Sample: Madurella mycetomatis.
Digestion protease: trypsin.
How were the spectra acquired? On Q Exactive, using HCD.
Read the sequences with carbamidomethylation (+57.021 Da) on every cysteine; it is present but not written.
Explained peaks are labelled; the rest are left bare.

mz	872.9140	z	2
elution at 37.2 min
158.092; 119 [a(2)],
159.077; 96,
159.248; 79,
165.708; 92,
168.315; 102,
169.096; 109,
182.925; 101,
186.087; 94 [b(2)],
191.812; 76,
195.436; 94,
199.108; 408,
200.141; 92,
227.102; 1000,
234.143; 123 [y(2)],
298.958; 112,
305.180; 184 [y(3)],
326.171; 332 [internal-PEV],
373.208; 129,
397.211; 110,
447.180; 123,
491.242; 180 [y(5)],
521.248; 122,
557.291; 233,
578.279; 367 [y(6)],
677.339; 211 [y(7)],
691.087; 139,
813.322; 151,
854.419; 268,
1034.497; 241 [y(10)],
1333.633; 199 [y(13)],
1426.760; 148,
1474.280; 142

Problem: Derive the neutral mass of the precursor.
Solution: 1743.813 Da, from (m/z − 1.00728) × 2.

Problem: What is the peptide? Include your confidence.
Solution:
1. NAPEVAEEVEVSADASK 99%

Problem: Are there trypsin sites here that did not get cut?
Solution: It has none.

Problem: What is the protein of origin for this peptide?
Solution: 40S ribosomal protein S12 (MMYC01_208485, A0A175VQW5), residues 8 to 24.

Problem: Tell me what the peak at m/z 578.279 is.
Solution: The peak at m/z 578.279 is y(6): the last 6 residues (SADASK), charge 1+.

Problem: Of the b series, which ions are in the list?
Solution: b2.